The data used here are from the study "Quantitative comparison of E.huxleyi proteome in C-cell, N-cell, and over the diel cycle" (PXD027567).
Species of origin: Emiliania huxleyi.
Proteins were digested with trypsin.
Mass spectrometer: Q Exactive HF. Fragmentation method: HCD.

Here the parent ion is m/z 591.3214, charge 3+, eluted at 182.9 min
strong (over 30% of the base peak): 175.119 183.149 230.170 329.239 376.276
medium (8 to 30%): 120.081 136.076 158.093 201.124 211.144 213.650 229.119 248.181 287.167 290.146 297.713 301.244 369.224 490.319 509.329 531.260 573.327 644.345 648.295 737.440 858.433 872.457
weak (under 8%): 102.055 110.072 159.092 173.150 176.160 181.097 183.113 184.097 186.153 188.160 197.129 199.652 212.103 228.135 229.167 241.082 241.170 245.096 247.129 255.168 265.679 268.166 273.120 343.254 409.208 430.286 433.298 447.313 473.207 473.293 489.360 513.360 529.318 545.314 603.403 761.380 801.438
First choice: (tmt)-VPM(ox)IDLPLGATEDR - secure, 99%
Chemical formula: C74[13C]4H131N18[15N]O25S
Calculated monoisotopic mass: 1770.9389 Da
Share of listed intensity explained: 45%
Bonds covered: 8 of 13
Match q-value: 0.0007
From protein: Mg-protoporphyrin IX chelatase (chlI, Q4G388)
Taxon: Emiliania huxleyi
Neutral mass: 1770.942 Da
Order taken from the database: P2-M3, I4-D5, G9-E12
Fragment matches:
102.055,E immonium
158.093,y1-17
175.119,y1
230.170,intact tag
268.166,internal PLG
273.120,y2-17
290.146,y2
301.244,a1
329.239,b1
473.207,internal PM(ox)ID
509.329,b3-64
573.327,b3
648.295,y6
737.440,b5-64
761.380,y7
801.438,b5
858.433,y8